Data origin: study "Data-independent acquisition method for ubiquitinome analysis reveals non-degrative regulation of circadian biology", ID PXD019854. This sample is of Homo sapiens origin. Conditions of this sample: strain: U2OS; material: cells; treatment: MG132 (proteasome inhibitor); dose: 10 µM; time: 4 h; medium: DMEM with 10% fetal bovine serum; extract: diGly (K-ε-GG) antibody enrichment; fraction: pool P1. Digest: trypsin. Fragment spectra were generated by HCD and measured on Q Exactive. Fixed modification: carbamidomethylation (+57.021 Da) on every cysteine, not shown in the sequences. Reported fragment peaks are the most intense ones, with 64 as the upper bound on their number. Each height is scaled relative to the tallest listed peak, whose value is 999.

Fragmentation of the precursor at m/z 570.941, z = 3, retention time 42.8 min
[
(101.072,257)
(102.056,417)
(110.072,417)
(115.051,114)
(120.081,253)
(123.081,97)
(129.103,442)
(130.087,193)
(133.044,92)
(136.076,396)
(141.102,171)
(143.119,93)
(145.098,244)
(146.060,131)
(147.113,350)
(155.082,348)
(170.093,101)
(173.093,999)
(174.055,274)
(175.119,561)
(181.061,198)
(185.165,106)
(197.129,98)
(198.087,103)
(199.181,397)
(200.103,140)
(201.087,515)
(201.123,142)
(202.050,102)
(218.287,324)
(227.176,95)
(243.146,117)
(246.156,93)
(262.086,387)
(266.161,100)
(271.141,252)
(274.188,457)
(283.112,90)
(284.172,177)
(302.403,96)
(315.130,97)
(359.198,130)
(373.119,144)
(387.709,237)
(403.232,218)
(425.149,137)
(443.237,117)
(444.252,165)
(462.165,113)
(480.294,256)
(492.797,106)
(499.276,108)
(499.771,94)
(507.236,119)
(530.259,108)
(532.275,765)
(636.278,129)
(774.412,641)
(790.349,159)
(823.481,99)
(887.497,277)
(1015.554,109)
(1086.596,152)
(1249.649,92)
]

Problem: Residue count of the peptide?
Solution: Peptide length = 13 residues.

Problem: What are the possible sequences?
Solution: AENM(+15.99)YAQIK(+114.04)EEVR - 99%

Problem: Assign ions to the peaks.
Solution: 101.072 -> imm Q, 102.056 -> imm E, 136.076 -> imm Y, 173.093 -> a2, 175.119 -> y1, 200.103 -> internal AQ, 201.087 -> b2, 262.086 -> internal NM(+15.99), 274.188 -> y2, 315.130 -> b3, 387.709 -> y5 2+, 403.232 -> y3, 425.149 -> internal NM(+15.99)Y, 444.252 -> y6 2+, 462.165 -> b4, 499.276 -> y7-H2O 2+, 499.771 -> y7-NH3 2+, 532.275 -> y4, 774.412 -> y5, 887.497 -> y6, 1015.554 -> y7, 1086.596 -> y8, 1249.649 -> y9

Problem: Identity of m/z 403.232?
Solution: m/z: 403.232 | Ion: y3 | Description: the last 3 residues (EVR), charge 1+

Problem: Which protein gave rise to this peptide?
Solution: Microtubule-actin cross-linking factor 1, isoforms 6/7 (MACF1, O94854), residues 1992 to 2004.

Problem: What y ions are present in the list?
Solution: y1, y2, y3, y4, y5, y6, y7, y8 and y9.